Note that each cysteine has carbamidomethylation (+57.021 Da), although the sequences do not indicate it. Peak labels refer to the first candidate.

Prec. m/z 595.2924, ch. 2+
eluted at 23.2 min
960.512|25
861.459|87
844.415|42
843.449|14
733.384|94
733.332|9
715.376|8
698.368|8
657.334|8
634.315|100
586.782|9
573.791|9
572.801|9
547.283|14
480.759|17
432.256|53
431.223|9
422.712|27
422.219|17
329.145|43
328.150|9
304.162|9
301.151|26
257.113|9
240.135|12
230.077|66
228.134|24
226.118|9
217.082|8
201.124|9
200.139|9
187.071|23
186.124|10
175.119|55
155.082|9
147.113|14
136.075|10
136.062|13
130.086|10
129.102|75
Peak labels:
175.12 → y1
304.16 → y2
432.26 → y3
547.28 → y4
634.32 → y5
733.38 → y6
431.22 → y7^2
960.51 → y8
480.76 → y8^2
230.08 → b2
329.15 → b3
715.38 → y6-H2O
844.42 → y7-NH3
422.22 → y7-H2O^2
422.71 → y7-NH3^2
301.15 → a3
586.78 → p-NH3^2
200.14 → VQ-CO internal
228.13 → VQ internal
Hits:
#1 [+43.0058]-GEVQVSDKER | 0.99
Modified residues: carbamylation on the N-terminus
Molecular formula: C47H80N16O20
Monoisotopic mass: 1188.5735 Da
Mass error: -2.7 ppm
Order not fixed by the main ion series: G1-E2

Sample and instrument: Sample origin: Homo sapiens. Conditions of this sample: clinical group: histologically normal; time: fetal; material: gut; extract: basic reversed-phase peptide fractionation; method: basic reversed-phase fractionation, LTQ Orbitrap Elite; fraction: 02. enzyme=trypsin. The fragmentation method was HCD.